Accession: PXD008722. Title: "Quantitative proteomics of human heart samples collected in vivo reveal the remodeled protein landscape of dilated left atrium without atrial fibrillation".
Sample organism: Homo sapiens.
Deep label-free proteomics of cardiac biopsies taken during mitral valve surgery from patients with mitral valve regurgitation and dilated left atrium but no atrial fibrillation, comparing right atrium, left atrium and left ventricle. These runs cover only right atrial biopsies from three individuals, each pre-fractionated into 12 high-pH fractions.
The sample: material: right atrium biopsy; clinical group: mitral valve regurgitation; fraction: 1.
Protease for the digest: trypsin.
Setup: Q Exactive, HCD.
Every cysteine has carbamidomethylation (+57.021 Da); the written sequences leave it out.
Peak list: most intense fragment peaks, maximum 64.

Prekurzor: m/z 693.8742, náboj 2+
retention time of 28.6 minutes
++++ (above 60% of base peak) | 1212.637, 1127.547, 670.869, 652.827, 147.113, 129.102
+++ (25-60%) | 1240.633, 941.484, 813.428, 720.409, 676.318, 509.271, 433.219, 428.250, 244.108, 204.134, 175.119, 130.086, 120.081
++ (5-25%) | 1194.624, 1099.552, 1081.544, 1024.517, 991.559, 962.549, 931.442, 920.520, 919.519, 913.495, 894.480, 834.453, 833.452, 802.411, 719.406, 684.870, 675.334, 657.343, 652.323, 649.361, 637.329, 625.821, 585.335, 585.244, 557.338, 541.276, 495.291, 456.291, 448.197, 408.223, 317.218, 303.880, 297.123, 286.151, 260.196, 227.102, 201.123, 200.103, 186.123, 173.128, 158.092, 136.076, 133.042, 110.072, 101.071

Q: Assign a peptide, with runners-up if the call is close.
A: ISVREPMQT[Formyl]GIK 90%

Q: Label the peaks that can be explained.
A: 147.113 is y1, 260.196 is y2, 317.218 is y3, 802.411 is y7, 931.442 is y8, 637.329 is y11²⁺, 201.123 is b2, 456.291 is b4, 585.335 is b5, 813.428 is b7, 941.484 is b8, 1127.547 is b10, 1240.633 is b11, 129.102 is y1-H2O, 130.086 is y1-NH3, 428.250 is y4-H2O, 173.128 is a2, 557.338 is a5, 913.495 is a8, 1099.552 is a10, 1212.637 is a11, 684.870 is prec-H2O²⁺, 101.071 is imm(Q)

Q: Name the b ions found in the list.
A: b2, b4, b5, b7, b8, b10 and b11.

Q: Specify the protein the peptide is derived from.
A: ATP synthase F(1) complex subunit alpha, mitochondrial (ATP5F1A, P25705), residues 183 to 194.

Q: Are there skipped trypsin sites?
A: No cut occurred after R4, so the count is 1.

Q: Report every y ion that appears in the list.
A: y1, y2, y3, y7, y8 and y11.